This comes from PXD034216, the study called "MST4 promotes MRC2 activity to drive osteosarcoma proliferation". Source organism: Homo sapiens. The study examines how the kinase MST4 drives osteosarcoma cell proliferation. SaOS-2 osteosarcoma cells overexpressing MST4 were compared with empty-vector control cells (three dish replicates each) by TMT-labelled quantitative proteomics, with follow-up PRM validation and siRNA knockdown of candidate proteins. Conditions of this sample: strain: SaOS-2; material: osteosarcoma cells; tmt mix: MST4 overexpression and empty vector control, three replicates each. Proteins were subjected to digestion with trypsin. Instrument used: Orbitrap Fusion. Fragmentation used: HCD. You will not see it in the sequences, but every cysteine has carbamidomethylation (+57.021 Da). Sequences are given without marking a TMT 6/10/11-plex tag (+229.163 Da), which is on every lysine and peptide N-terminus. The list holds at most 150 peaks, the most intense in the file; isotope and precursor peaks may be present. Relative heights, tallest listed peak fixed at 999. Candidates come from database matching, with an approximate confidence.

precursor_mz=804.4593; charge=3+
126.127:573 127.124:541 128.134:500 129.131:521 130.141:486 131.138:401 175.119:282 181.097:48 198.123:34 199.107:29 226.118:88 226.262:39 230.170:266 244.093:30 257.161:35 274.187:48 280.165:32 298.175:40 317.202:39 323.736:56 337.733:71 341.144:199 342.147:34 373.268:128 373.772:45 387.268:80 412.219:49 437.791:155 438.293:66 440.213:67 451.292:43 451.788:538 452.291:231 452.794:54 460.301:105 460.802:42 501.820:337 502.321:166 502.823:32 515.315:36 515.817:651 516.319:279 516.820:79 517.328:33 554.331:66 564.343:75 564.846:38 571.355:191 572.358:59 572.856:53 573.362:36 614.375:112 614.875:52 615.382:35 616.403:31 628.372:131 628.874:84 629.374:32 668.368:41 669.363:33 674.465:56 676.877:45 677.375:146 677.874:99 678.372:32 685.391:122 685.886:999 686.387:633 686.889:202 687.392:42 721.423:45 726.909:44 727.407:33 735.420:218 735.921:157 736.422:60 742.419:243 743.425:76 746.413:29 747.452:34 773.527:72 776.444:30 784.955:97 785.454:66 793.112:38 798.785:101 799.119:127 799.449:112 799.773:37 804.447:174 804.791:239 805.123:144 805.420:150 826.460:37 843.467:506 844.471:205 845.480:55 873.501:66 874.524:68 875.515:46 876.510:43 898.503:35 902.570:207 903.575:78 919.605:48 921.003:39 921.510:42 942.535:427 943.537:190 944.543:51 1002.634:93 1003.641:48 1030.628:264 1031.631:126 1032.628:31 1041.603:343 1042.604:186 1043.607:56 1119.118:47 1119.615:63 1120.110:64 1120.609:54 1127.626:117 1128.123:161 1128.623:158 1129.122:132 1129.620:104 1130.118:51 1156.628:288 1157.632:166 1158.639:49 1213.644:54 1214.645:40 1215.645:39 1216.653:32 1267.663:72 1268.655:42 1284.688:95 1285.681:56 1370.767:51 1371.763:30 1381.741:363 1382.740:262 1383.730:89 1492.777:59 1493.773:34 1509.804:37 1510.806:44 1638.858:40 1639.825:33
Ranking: {"SKVEQPQDVVTGNPTVVR": "almost certain, 99%"}
Mods: only the fixed ones; Formula: C99[13C]8H181N27[15N]2O33; Theoretical neutral mass: 2410.3586 Da; Mass error: -1.0 ppm; Share of listed intensity explained: 78%; Bonds covered: 14 of 17; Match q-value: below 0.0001; Protein's organism: Homo sapiens; Observed mass: 2410.356 Da; Residues whose order the peaks leave open: G12-N13, P14-V16
Fragment matches: 126.127: reporter ion; 127.124: reporter ion; 128.134: reporter ion; 129.131: reporter ion; 130.141: reporter ion; 131.138: reporter ion; 175.119: y1; 181.097: internal PT-H2O; 198.123: internal QP-CO; 199.107: internal PT; 226.118: internal QP; 230.170: whole tag; 244.093: internal QD; 257.161: y2-NH3; 274.187: y2; 280.165: internal PTV-H2O; 298.175: internal PTV; 317.202: b1; 337.733: b2^2; 341.144: internal PQD; 342.147: internal PQD+i; 387.268: b3^2; 412.219: internal NPTV; 440.213: internal PQDV; 451.788: b4^2; 452.291: b4^2+i; 452.794: b4^2+2i; 515.817: b5^2; 516.319: b5^2+i; 516.820: b5^2+2i; 554.331: y5-NH3; 564.343: b6^2; 564.846: b6^2+i; 571.355: y5; 572.358: y5+i; 573.362: y5+2i; 628.372: b7^2; 628.874: b7^2+i; 629.374: b7^2+2i; 668.368: y6-NH3; 674.465: b2; 676.877: b8-H2O^2; 677.375: b8-NH3^2; 677.874: b8-NH3^2+i; 678.372: b8-NH3^2+2i; 685.886: b8^2; 686.387: b8^2+i; 686.889: b8^2+2i; 687.392: b8^2+3i; 726.909: b9-NH3^2; 727.407: b9-NH3^2+i; 735.420: b9^2; 735.921: b9^2+i; 736.422: b9^2+2i; 742.419: y7; 743.425: y7+i; 773.527: b3; 776.444: b10-NH3^2; 784.955: b10^2; 785.454: b10^2+i; 798.785: precursor-NH3^3; 799.119: precursor-NH3^3+i; 799.449: precursor-NH3^3+2i; 843.467: y8; 844.471: y8+i; 845.480: y8+2i; 902.570: b4; 903.575: b4+i; 921.003: b13^2; 921.510: b13^2+i; 942.535: y9; 943.537: y9+i; 944.543: y9+2i; 1002.634: a5; 1003.641: a5+i; 1030.628: b5; 1031.631: b5+i; 1032.628: b5+2i; 1041.603: y10; 1042.604: y10+i; 1043.607: y10+2i; 1156.628: y11; 1157.632: y11+i; 1158.639: y11+2i; 1267.663: y12-NH3; 1268.655: y12-NH3+i; 1284.688: y12; 1285.681: y12+i; 1370.767: b8; 1371.763: b8+i; 1381.741: y13; 1382.740: y13+i; 1492.777: y14-NH3; 1493.773: y14-NH3+i; 1509.804: y14; 1510.806: y14+i